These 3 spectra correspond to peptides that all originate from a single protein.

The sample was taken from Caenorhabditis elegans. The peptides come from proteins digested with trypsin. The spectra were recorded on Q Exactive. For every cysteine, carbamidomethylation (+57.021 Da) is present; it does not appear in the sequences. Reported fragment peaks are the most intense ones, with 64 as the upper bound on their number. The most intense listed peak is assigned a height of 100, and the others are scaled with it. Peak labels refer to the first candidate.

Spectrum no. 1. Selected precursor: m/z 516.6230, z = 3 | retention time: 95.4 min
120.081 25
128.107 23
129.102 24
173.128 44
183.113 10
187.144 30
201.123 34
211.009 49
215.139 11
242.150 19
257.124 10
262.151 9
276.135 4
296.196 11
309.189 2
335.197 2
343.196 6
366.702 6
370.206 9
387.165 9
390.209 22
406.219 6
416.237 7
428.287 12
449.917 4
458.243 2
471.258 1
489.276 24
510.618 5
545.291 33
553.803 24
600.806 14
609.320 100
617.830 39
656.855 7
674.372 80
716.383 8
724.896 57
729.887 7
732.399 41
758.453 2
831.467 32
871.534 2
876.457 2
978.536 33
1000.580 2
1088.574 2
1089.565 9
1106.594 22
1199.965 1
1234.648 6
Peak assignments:
262.151 y2 +SR
390.209 y3 +Q
489.276 y4 +V
309.189 y5^2+ +K
732.399 y6 +D
366.702 y6^2+
831.467 y7 +V
416.237 y7^2+
978.536 y8 +F
1106.594 y9 +Q
553.803 y9^2+
1234.648 y10 +Q
617.830 y10^2+
674.372 y11^2+ +I
449.917 y11^3+
724.896 y12^2+ +T
201.123 b2 +VT
1088.574 y9-H2O
1089.565 y9-NH3
545.291 y9-NH3^2+
609.320 y10-NH3^2+
716.383 y12-NH3^2+
183.113 b2-H2O
296.196 b3-H2O
173.128 a2
510.618 p-H2O^3+
187.144 TI-CO internal
215.139 TI internal
242.150 IQ internal
257.124 QQ internal
276.135 QF internal
343.196 TIQ internal
370.206 IQQ internal
471.258 TIQQ internal
120.081 imm F
Candidate: VTIQQFVDKVQSR (99%)

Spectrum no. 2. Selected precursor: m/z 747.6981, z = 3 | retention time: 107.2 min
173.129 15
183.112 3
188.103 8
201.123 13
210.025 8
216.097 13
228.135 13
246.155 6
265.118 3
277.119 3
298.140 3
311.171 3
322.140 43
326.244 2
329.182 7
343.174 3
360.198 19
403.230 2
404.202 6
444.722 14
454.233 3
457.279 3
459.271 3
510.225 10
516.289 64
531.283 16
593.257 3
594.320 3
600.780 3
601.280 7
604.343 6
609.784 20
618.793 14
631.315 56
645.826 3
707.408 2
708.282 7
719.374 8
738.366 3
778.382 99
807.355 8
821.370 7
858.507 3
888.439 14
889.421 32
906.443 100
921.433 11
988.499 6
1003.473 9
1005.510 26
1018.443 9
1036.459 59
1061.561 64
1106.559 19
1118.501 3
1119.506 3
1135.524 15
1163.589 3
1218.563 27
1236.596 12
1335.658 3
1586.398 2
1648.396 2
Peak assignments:
246.155 y2 +AR
360.198 y3 +N
459.271 y4 +V
516.289 y5 +G
631.315 y6 +D
778.382 y7 +F
906.443 y8 +Q
1005.510 y9 +V
1106.559 y10 +T
216.097 b2 +NT
329.182 b3 +L
457.279 b4 +K
604.343 b5 +F
719.374 b6 +D
921.433 b8 +SD
1036.459 b9 +D
1135.524 b10 +V
618.793 b11^2+ +T
1335.658 b12 +V
343.174 y3-NH3
888.439 y8-H2O
889.421 y8-NH3
444.722 y8-H2O^2+
988.499 y9-NH3
594.320 y11-H2O^2+
311.171 b3-H2O
1018.443 b9-H2O
510.225 b9-NH3^2+
1118.501 b10-NH3
1218.563 b11-H2O
609.784 b11-H2O^2+
188.103 a2
173.129 VT-CO internal
183.112 VT-H2O internal
201.123 VT internal
228.135 VQ internal
1119.506 b10-NH3 M+1
Candidate: NTLKFDSDDVTVQFDGVNAR (99%)

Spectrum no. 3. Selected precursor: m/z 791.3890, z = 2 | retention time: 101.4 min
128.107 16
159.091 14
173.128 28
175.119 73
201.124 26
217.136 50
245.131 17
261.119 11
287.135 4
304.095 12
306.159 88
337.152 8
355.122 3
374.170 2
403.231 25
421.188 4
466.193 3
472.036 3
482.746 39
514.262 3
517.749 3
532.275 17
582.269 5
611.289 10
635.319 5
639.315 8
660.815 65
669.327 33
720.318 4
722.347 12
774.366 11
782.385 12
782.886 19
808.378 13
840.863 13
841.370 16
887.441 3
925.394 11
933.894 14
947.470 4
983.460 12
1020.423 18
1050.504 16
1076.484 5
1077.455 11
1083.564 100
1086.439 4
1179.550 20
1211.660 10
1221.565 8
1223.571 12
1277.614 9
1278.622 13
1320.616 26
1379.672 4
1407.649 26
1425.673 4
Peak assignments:
175.119 y1 +R
403.231 y3 +VE
532.275 y4 +E
808.378 y6 +FE
482.746 y7^2+ +R
669.327 y10^2+ +PFE
245.131 b2 +ML
1050.504 b8
1179.550 b9 +E
1278.622 b10 +V
1407.649 b11 +E
287.135 y2-NH3
514.262 y4-H2O
947.470 y7-NH3
1076.484 y8-NH3
1223.571 y9-NH3
1320.616 y10-NH3
660.815 y10-NH3^2+
217.136 a2
1379.672 a11
782.385 p-H2O^2+
782.886 p-NH3^2+
374.170 PFE internal
Candidate: MLPFERFEEVER (99%)

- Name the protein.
  Vitellogenin-6 (vit-6, P18948).